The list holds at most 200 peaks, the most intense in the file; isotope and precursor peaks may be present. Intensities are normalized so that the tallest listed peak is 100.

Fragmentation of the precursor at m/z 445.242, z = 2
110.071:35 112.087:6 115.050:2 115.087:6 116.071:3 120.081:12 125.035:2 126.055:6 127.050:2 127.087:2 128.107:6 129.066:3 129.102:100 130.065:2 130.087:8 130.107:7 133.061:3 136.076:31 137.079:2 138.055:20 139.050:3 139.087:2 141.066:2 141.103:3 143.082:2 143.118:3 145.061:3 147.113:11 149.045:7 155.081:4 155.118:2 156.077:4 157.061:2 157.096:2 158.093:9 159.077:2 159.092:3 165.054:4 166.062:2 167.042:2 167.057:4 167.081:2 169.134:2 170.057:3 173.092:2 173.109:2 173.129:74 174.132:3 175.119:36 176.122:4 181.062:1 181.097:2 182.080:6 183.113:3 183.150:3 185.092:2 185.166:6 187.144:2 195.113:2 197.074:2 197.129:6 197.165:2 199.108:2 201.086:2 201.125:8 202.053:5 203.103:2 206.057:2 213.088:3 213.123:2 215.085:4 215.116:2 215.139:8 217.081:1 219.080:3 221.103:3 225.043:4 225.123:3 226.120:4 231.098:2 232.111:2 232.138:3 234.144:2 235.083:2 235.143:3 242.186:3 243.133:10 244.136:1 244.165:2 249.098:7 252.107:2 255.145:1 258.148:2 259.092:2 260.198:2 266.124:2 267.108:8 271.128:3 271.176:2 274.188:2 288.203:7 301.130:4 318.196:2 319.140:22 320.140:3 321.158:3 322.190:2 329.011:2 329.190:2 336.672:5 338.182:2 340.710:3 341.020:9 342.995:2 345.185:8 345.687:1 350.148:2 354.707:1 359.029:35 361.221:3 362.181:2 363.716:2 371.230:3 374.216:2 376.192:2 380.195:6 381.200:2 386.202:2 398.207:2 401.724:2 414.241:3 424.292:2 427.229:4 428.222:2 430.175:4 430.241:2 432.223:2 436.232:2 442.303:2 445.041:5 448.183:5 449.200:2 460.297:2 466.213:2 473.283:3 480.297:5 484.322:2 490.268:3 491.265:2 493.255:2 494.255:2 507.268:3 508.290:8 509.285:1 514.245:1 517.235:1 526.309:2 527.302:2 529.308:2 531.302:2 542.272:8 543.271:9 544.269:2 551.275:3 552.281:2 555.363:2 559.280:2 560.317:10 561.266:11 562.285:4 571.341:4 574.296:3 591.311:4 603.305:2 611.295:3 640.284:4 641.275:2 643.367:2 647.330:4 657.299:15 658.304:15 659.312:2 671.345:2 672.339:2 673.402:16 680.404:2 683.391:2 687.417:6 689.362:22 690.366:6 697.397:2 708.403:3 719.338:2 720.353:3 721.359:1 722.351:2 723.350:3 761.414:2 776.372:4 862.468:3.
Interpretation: SLKLEHY
How sure: 0.98
Lower-ranked matches: none
Modifications: none | Chemical formula: C41H64N10O12 | Monoisotopic mass: 888.4705 Da | Bond coverage: 6 of 6 | Protein match: CD151 antigen (CD151, P48509) | Location: 247-253 | Species: Homo sapiens | Order not shown by the fragments: none
Assigned peaks: y1 182.080, y2 319.140, y3 448.183, y4 561.266, y5 689.362, y5++ 345.185, y6++ 401.724, b2 201.125, b4 442.303, b5 571.341, b6 708.403, b6++ 354.707, y2-H2O 301.130, y3-H2O 430.175, y5-H2O 671.345, y5-NH3 672.339, y5-NH3++ 336.672, b2-H2O 183.113, b4-H2O 424.292, a2 173.129, LEH-H2O internal 362.181, KLE internal 371.230, LEH internal 380.195, KLEH internal 508.290, H immonium 110.071, Y immonium 136.076, Y immonium M+1 137.079, a2 M+1 174.132, y5++ M+1 345.687, LEH internal M+1 381.200, y5 M+1 690.366

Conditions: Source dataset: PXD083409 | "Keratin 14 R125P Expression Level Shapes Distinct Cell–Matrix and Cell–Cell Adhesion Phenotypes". Organism of origin: Homo sapiens. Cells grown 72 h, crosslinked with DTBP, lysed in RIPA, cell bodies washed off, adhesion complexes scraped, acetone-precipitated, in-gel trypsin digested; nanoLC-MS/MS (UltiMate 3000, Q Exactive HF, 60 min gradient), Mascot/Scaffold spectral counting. Recorded for this sample: material: integrin adhesion complexes from keratinocytes; time: 72 h culture; extract: DTBP-crosslinked integrin adhesion complex isolation, in-gel trypsin digestion. Digested with trypsin. MS/MS acquired on Q Exactive HF.